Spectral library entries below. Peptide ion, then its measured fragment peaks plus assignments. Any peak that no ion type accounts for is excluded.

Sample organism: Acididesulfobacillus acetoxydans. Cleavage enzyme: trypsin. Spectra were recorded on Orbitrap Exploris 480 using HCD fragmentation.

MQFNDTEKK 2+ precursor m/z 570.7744
[881.443,100] [y7]; [104.054,70] [immonium M]; [129.103,51] [y1-H2O];
[260.108,44] [b2]; [734.375,24] [y6]; [992.472,22] [y8-NH3];
[496.741,21] [y8-NH3++]; [147.114,16] [y1]; [496.249,16] [y8-H2O++];
[275.210,15] [y2]; [243.081,15] [b2-NH3]; [1009.513,12] [y8];
[620.336,10] [y5]; [130.087,9] [y1-NH3]; [505.306,8] [y4];
[864.418,8] [y7-NH3]; [863.450,6] [y7-H2O]; [101.072,5] [immonium Q]
Probability: 99%